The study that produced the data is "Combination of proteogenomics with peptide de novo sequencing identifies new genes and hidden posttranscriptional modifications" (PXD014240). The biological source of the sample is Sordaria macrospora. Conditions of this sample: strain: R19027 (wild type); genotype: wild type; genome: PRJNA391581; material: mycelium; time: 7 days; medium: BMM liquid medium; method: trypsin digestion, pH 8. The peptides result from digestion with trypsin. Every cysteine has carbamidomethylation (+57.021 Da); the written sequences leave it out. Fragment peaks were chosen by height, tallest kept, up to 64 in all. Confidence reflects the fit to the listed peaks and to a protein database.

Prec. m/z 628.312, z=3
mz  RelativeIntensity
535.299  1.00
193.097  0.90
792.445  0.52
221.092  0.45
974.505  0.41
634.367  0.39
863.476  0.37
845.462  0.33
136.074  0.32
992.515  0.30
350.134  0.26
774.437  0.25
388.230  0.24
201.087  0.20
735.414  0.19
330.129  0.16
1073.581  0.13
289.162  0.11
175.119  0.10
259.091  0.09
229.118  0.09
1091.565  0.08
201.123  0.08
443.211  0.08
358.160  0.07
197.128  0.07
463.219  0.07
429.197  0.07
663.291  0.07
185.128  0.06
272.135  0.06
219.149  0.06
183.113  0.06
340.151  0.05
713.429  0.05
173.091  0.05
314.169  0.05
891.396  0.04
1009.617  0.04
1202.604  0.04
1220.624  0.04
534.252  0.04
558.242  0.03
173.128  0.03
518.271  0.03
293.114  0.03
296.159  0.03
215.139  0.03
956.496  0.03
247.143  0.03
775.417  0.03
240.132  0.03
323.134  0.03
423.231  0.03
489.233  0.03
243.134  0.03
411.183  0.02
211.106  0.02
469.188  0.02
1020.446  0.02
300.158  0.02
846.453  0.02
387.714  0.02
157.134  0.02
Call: GYELAEEVEAGTVFVNR - 0.99
Modified residues: none
Elemental formula: C83H127N21O29
Bond coverage: 14 of 16
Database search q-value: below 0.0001
Source protein: aldehyde dehydrogenase (NAD(+)) (SMACR_03754, A0A8S8ZIJ7)
Residues: 408-424
Protein's organism: Sordaria macrospora
Order not shown by the fragments: G1-Y2, E7-V8
Explained peaks: 175.119 [y1+], 289.162 [y2+], 388.230 [y3+], 535.299 [y4+], 634.367 [y5+], 735.414 [y6+], 792.445 [y7+], 863.476 [y8+], 992.515 [y9+], 1220.624 [y11+], 221.092 [b2+], 350.134 [b3+], 463.219 [b4+], 534.252 [b5+], 663.291 [b6+], 1020.446 [b9+], 272.135 [y2-NH3+], 518.271 [y4-NH3+], 775.417 [y7-NH3+], 387.714 [y7-H2O++], 845.462 [y8-H2O+], 846.453 [y8-NH3+], 423.231 [y8-H2O++], 974.505 [y9-H2O+], 1073.581 [y10-H2O+], 1202.604 [y11-H2O+], 193.097 [a2+], 157.134 [int(LA-CO)], 173.091 [int(AE-CO)], 173.128 [int(TV-CO)], 183.113 [int(TV-H2O)], 185.128 [int(LA)], 201.087 [int(AE)], 201.123 [int(TV)], 211.106 [int(EV-H2O)], 215.139 [int(EL-CO)], 219.149 [int(VF-CO)], 229.118 [int(EV)], 243.134 [int(EL)], 247.143 [int(VF)], 259.091 [int(EE)], 293.114 [int(YE)], 296.159 [int(ELA-H2O)], 314.169 [int(ELA)], 330.129 [int(AEE)], 340.151 [int(EEV-H2O)], 358.160 [int(EEV)], 429.197 [int(AEEV)], 443.211 [int(ELAE)], 136.074 [Imm-Y]